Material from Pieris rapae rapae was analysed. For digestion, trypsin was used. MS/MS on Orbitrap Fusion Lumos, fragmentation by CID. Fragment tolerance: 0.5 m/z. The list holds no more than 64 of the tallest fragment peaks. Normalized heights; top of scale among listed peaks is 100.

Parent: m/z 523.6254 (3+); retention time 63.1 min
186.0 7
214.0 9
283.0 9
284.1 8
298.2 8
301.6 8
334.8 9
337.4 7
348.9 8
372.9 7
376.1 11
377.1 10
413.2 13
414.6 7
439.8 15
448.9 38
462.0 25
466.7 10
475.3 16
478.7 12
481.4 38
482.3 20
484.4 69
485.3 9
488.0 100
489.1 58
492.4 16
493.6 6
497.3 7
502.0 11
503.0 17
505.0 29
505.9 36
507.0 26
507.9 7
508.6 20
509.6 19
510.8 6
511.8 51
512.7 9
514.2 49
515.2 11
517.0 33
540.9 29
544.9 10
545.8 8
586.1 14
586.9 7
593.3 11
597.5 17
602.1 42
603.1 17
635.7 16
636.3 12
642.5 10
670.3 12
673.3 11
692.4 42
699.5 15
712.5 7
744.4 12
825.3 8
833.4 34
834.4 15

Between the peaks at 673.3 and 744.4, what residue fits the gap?
For a gap of 71.1, the match is alanine (A), with residue mass 71.0.

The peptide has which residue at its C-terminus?
Lysine, written K.

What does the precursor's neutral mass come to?
The expression (m/z − 1.00728) × 3 evaluates to 1567.854 Da.

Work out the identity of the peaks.
m/z 301.6: y5^2+
m/z 337.4: y6^2+
m/z 348.9: b6^2+
m/z 372.9: y7^2+
m/z 376.1: y3
m/z 413.2: b7^2+
m/z 448.9: b8^2+
m/z 484.4: b9^2+
m/z 540.9: b10^2+
m/z 597.5: b11^2+
m/z 602.1: y5
m/z 603.1: y5 M+1
m/z 673.3: y6
m/z 744.4: y7
m/z 825.3: b7

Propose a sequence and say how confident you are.
  SLREPLEAAIIDNK [99%]

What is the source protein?
Dynein regulatory complex subunit 4 (PIBRA_LOCUS10950, A0A9P0TRQ4, Pieris brassicae), residues 281 to 294.

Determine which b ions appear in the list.
b6, b7, b8, b9, b10 and b11.